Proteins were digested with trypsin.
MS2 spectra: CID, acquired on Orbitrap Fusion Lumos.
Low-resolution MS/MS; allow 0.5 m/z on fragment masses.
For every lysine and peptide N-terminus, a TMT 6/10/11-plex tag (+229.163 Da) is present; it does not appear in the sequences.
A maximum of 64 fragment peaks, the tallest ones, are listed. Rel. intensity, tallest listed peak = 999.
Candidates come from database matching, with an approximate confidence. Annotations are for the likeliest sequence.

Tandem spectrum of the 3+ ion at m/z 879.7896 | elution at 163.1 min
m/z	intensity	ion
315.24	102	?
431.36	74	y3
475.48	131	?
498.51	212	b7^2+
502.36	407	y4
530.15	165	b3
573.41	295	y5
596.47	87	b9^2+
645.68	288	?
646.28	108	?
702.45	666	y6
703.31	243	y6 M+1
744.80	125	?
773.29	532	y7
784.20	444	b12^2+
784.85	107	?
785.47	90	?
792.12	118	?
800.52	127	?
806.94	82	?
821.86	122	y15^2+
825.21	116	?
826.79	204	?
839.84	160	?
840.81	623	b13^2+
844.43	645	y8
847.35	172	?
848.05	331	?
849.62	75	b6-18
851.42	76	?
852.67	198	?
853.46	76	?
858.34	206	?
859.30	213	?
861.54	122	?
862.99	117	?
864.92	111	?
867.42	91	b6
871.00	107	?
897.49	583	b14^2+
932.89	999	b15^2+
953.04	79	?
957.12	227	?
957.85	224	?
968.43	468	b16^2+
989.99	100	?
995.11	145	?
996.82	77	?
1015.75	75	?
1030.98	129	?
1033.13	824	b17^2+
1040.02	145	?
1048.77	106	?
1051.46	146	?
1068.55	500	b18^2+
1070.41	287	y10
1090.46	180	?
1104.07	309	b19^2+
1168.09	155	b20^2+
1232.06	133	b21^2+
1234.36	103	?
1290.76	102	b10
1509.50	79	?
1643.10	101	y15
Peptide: NADHAEQPVVNYLLAAEAAQQR, 99%
Mods: only the fixed ones
Matched intensity: 63%
Order not shown by the fragments: N1-D3, H4-E6, P8-V9, N11-Y12